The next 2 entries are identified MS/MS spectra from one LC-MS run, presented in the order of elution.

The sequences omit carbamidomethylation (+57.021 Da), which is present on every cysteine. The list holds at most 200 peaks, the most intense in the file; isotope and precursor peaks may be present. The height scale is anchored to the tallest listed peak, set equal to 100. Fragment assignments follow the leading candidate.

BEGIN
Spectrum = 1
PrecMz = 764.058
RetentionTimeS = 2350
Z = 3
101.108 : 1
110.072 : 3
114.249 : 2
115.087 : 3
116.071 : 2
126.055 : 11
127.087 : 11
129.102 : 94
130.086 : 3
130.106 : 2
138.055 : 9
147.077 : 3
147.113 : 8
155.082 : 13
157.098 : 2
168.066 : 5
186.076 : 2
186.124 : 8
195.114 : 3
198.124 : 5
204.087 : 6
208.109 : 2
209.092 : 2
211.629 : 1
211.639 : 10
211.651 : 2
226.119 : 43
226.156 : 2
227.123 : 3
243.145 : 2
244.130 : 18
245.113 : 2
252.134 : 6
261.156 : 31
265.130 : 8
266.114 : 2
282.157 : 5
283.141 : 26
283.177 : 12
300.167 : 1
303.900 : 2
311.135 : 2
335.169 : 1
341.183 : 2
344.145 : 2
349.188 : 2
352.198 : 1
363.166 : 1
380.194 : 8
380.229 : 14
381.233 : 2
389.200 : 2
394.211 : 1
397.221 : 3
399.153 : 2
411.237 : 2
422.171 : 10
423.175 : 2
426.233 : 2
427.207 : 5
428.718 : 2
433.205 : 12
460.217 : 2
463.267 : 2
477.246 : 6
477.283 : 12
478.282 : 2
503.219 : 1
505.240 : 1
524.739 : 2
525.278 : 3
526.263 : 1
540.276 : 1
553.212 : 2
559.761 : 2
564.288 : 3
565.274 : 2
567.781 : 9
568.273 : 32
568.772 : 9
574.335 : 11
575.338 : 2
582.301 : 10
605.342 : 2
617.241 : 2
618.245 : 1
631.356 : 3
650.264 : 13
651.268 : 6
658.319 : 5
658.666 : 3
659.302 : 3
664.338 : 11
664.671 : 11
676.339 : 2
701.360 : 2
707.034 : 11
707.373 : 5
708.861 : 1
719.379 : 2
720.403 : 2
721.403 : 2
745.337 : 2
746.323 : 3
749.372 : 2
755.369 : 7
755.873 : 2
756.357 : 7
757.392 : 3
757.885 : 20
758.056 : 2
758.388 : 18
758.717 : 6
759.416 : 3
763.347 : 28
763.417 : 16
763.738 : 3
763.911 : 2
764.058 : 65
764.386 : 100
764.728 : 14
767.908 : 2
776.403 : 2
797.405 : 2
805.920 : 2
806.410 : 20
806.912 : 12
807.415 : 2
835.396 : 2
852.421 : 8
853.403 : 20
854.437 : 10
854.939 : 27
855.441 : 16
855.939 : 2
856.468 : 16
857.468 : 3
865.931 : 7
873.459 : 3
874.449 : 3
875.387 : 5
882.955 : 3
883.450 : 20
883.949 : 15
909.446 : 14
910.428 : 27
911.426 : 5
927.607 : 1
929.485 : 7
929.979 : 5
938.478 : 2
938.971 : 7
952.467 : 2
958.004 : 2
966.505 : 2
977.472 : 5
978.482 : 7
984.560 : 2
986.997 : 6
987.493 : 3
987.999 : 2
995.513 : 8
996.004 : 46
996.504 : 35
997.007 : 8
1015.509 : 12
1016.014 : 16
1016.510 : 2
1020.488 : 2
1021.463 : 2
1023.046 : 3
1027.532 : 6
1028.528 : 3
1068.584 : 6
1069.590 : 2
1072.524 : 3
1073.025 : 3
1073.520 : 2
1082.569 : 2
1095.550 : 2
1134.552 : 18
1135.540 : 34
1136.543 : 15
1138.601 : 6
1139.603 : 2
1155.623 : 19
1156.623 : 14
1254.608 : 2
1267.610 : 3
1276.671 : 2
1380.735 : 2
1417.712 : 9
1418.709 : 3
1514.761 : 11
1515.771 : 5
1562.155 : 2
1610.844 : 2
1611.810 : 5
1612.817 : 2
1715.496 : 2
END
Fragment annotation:
101.108	K immonium
127.087	internal GP-CO
129.102	y1-H2O
130.086	y1-NH3
130.106	y1-H2O isotope
147.113	y1
155.082	internal GP
186.124	internal GK
195.114	internal PP
198.124	internal PQ-CO
226.119	internal PQ
226.156	internal KP
227.123	internal PQ isotope
243.145	y2-H2O
244.130	y2-NH3
252.134	internal GPP
261.156	y2
282.157	b3-H2O
283.141	b3-NH3
283.177	internal PGK
300.167	b3
349.188	internal GPPP
380.194	b4-NH3
380.229	internal PPGK
381.233	internal PPGK isotope
397.221	b4
399.153	internal PQ[+0.9840]GD
411.237	internal KPQG
427.207	y8++
428.718	b9-NH3++
433.205	y4
477.246	b10-NH3++
477.283	internal PPPGK
478.282	internal PPPGK isotope
525.278	b5
559.761	y11-NH3++
564.288	b6-H2O
565.274	b6-NH3
568.273	y11++
568.772	y11++ isotope
574.335	internal PPPPGK
575.338	internal PPPPGK isotope
582.301	b6
605.342	internal PPGKPQ
659.302	y6
664.338	y20+++
664.671	y20+++ isotope
707.034	y21+++
707.373	y21+++ isotope
719.379	b15++
749.372	y15-NH3++
756.357	y7
757.885	y15++
758.056	precursor-H2O+++
758.388	y15++ isotope
764.058	precursor+++
764.386	precursor+++ isotope
767.908	b16++
776.403	b8
797.405	y16-H2O++
806.410	y16++
806.912	y16++ isotope
807.415	y16++ 2nd isotope
835.396	y8-H2O
853.403	y8
854.939	y17++
855.441	y17++ isotope
855.939	y17++ 2nd isotope
873.459	b9
874.449	y18-H2O++
883.450	y18++
883.949	y18++ isotope
910.428	y9
911.426	y9 isotope
929.485	b19++
929.979	b19++ isotope
938.478	y19-H2O++
938.971	y19-NH3++
958.004	b20++
986.997	y20-H2O++
987.493	y20-H2O++ isotope
987.999	y20-H2O++ 2nd isotope
996.004	y20++
996.504	y20++ isotope
997.007	y20++ 2nd isotope
1015.509	b21++
1016.014	b21++ isotope
1016.510	b21++ 2nd isotope
1021.463	y10-NH3
1027.532	b11
1028.528	b11 isotope
1072.524	b22++
1073.025	b22++ isotope
1073.520	b22++ 2nd isotope
1135.540	y11
1136.543	y11 isotope
1138.601	b12-NH3
1139.603	b12-NH3 isotope
1155.623	b12
1156.623	b12 isotope
1380.735	b14
1417.712	y14
1418.709	y14 isotope
1514.761	y15
1515.771	y15 isotope
1611.810	y16
1612.817	y16 isotope
Candidates, best first:
* GNKPQGPPPPGKPQGPPPQ[+0.9840]GDNK | 98%
Modifications: deamidation on Q19
Molecular formula: C100H156N30O32
Calculated mass: 2289.1502 Da
Matched intensity: 75%
Neutral mass: 2289.152 Da

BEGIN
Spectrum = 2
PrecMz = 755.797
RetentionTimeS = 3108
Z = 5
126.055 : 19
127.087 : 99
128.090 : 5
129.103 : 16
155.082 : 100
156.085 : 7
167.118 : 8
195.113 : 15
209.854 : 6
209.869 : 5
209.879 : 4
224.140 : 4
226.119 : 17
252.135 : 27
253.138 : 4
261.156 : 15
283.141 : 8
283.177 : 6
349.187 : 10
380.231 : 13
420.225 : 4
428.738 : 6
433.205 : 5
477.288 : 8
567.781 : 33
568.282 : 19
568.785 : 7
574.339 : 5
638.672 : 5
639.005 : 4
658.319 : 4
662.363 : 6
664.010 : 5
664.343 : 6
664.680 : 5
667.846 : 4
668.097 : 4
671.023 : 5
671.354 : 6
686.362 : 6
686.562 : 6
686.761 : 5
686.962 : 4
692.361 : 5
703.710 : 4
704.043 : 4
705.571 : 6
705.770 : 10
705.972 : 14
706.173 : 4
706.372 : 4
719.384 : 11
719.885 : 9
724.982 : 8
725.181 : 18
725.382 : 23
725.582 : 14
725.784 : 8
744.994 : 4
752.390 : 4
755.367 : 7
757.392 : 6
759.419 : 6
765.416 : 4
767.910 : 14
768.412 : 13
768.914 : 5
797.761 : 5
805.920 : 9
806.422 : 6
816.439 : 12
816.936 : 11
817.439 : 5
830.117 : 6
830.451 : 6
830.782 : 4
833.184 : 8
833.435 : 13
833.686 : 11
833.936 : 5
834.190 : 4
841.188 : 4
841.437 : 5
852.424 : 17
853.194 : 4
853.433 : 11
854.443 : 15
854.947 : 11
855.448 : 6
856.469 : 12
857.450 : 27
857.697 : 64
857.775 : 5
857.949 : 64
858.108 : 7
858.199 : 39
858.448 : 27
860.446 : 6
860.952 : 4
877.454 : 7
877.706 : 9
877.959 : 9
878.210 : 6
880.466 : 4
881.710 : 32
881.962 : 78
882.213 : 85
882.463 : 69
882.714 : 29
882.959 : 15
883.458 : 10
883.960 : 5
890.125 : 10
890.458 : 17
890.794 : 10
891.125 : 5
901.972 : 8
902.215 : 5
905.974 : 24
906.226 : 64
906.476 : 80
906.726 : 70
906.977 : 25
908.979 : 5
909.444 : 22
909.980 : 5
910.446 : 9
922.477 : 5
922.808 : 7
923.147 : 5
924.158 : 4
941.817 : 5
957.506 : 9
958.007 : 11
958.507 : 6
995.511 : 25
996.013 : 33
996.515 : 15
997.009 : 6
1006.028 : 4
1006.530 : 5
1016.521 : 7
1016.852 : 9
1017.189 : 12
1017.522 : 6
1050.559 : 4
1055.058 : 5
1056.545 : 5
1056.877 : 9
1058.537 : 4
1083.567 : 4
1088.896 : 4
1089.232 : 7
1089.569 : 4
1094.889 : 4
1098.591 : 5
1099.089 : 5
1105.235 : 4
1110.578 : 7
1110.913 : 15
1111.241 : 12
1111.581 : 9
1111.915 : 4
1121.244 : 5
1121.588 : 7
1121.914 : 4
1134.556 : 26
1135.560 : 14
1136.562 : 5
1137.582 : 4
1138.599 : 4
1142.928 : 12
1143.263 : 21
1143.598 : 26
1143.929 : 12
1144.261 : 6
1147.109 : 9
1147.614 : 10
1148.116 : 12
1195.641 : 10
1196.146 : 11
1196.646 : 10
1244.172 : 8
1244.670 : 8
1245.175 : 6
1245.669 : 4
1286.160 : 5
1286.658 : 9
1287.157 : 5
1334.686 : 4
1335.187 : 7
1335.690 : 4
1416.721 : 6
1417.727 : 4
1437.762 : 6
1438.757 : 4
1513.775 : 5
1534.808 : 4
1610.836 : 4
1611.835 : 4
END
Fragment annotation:
127.087	a2
128.090	a2 isotope
129.103	y1-H2O
155.082	b2
156.085	b2 isotope
224.140	a3
252.135	b3
253.138	b3 isotope
261.156	y2
283.141	internal PQG
283.177	internal PGK
349.187	b4
380.231	internal PPGK
420.225	internal PPPQ
433.205	y4
567.781	y11++
568.282	y11++ isotope
568.785	y11++ 2nd isotope
574.339	internal PPPPGK
658.319	y6
664.010	y20+++
664.343	y20+++ isotope
664.680	y20+++ 2nd isotope
671.023	b21+++
671.354	b21+++ isotope
705.571	y36^5
705.770	y36^5 isotope
705.972	y36^5 2nd isotope
706.173	y36^5 3rd isotope
706.372	b15-H2O++
724.982	y37^5
725.181	y37^5 isotope
725.382	y37^5 2nd isotope
725.582	y37^5 3rd isotope
752.390	precursor-NH3^5
805.920	y16++
806.422	y16++ isotope
852.424	y8
853.433	y8 isotope
854.443	y17++
854.947	y17++ isotope
855.448	y17++ 2nd isotope
890.125	y27+++
890.458	y27+++ isotope
890.794	y27+++ 2nd isotope
891.125	y27+++ 3rd isotope
909.444	y9
910.446	y9 isotope
922.477	y28+++
922.808	y28+++ isotope
923.147	y28+++ 2nd isotope
995.511	y20++
996.013	y20++ isotope
996.515	y20++ 2nd isotope
997.009	y20++ 3rd isotope
1006.028	b21++
1006.530	b21++ isotope
1016.521	y31+++
1016.852	y31+++ isotope
1017.189	y31+++ 2nd isotope
1017.522	y31+++ 3rd isotope
1050.559	y21-H2O++
1110.578	y34+++
1110.913	y34+++ isotope
1111.241	y34+++ 2nd isotope
1111.581	y34+++ 3rd isotope
1134.556	y11
1135.560	y11 isotope
1136.562	y11 2nd isotope
1142.928	y35+++
1143.263	y35+++ isotope
1143.598	y35+++ 2nd isotope
1143.929	y35+++ 3rd isotope
1286.160	y26++
1286.658	y26++ isotope
1287.157	y26++ 2nd isotope
1334.686	y27++
1335.187	y27++ isotope
1335.690	y27++ 2nd isotope
1416.721	y14
1417.727	y14 isotope
1513.775	y15
1610.836	y16
1611.835	y16 isotope
Candidates, best first:
* GPPPPPGKPQGPPPQGGNKPQGPPPPGKPQGPPPQGDNK | 95%
Modifications: none
Molecular formula: C169H260N50O49
Calculated mass: 3773.9390 Da
Matched intensity: 41%
Neutral mass: 3773.949 Da

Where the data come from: The sample was obtained from Homo sapiens. Sample details: material: stimulated saliva; extract: LysC and trypsin digest; method: nano-LC C18 reversed phase, Q Exactive HF, top12 DDA HCD. These are HCD spectra.